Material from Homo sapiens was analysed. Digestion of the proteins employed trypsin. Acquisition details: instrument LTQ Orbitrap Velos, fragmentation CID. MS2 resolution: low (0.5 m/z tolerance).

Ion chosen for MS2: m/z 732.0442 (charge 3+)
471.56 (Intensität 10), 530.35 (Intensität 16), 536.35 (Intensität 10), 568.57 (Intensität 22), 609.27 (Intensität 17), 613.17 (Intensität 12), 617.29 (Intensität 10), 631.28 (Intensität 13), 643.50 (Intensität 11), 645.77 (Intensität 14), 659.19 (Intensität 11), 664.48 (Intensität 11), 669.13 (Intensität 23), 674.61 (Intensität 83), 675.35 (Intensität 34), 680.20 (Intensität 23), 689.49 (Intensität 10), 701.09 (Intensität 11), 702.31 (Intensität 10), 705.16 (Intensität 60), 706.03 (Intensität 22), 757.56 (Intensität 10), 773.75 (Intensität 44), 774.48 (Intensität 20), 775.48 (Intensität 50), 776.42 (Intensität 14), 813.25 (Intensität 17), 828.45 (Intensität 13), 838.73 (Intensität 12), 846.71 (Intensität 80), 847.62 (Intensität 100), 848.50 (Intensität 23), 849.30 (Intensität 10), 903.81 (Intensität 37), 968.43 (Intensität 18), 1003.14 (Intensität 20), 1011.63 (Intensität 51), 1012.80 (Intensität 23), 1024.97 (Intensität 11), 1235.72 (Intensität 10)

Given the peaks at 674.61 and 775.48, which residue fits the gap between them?
A difference of 100.87 is observed; it matches threonine (T), residue mass 101.05.

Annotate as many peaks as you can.
ion	m/z
y4	530.35
y5	617.29
y6	674.61
y7	775.48
y8	846.71
y13++	705.16
y14++	773.75
y16++	903.81
y17++	968.43
y18++	1011.63
b11	1235.72
b19++	1024.97
y7-H2O	757.56
y7 isotope	776.42

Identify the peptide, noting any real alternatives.
ATSEIFHSQSFLATGSNLRK
How sure: 99%
Competing matches: -

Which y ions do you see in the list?
y4, y5, y6, y7, y8, y13, y14, y16, y17 and y18.

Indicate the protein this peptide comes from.
Septin-10 (SEPTIN10, Q9P0V9), residues 425 to 444.